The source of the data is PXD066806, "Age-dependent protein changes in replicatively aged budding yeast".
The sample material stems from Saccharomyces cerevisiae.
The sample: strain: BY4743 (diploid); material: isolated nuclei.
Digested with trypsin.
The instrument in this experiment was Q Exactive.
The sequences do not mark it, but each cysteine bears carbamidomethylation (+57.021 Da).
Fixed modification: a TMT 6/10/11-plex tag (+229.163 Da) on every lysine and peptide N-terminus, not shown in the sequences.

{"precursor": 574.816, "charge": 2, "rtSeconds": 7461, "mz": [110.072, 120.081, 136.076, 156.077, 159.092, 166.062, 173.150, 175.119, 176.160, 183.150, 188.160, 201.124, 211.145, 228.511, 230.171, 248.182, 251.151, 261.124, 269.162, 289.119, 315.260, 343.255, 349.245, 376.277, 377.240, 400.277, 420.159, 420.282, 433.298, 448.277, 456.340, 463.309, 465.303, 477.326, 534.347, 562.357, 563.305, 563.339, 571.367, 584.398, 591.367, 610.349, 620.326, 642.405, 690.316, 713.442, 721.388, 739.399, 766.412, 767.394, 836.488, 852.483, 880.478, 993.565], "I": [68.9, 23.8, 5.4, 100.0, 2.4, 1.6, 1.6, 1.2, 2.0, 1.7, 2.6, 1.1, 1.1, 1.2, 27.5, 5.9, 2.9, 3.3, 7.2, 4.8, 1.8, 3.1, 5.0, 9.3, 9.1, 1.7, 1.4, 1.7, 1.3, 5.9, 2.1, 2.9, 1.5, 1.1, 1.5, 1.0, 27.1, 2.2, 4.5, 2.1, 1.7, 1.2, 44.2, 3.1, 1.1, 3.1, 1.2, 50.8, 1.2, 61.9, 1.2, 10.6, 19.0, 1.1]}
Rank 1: FADGFLIH - near certain
Elemental formula: C53[13C]4H82N11[15N]O13
Monoisotopic mass: 1147.6229 Da
Share of listed intensity explained: 84%
Bond coverage: 7 of 7
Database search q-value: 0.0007
Source protein: Small ribosomal subunit protein uS3 (RPS3, P05750)
Organism: Saccharomyces cerevisiae
Observed mass: 1147.617 Da
Stretches of unproven order: none
Assignments: {"H immonium": 110.07, "F immonium": 120.08, "y1": 156.08, "tag ion": 230.17, "y2-H2O": 251.15, "y2": 269.16, "a1": 349.25, "b1": 377.24, "a2": 420.28, "b2": 448.28, "b3": 563.31, "b4": 620.33, "a5": 739.40, "b5": 767.39, "a6": 852.48, "b6": 880.48, "b7": 993.57}